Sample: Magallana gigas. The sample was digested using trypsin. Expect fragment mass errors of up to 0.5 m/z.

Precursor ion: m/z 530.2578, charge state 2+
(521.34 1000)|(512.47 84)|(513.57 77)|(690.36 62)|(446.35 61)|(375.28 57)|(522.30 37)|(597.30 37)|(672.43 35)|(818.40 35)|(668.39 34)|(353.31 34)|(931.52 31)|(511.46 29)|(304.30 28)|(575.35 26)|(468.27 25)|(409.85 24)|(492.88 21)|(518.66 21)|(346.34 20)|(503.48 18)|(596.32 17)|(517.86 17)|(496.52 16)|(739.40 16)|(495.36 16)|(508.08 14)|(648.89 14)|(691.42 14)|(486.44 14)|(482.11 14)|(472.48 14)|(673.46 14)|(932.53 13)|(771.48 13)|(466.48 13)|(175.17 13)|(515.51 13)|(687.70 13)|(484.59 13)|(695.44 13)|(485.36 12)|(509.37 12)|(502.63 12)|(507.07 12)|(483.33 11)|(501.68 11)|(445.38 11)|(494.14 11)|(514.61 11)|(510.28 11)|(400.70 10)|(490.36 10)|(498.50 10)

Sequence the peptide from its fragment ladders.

Precursor neutral mass is 1058.501 Da (m/z 530.2578, charge state 2+).

We read the y series from the C-terminus, starting from water plus a proton (19.018):
y2 304.30: +285.28 = possibly E + R, or V + W (order not shown)
y3 375.28: +70.98 = A
y4 446.35: +71.07 = A
y5 575.35: +129.00 = E
y6 690.36: +115.01 = D
y7 818.40: +128.04 = K/Q
y8 931.52: +113.12 = L/I
Delta (MH+ - last y): 127.99 = K/Q

Putting the steps together: (K/Q)L(K/Q)DEAA(285.28 Da). This is not a full sequence. L = Leu or Ile.

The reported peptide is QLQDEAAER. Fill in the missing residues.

Gap 285.28 -> ER (285.144)
Total: 1058.499 Da calculated, 1058.501 Da from the precursor.

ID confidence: near certain
Matched peaks: 304.30 y2, 353.31 b3-NH3, 375.28 y3, 409.85 y7^2+, 446.35 y4, 468.27 b4-NH3, 521.34 p-H2O^2+, 575.35 y5, 597.30 b5-NH3, 668.39 b6-NH3, 672.43 y6-H2O, 673.46 y6-H2O iso1, 690.36 y6, 691.42 y6 iso1, 818.40 y7, 931.52 y8, 932.53 y8 iso1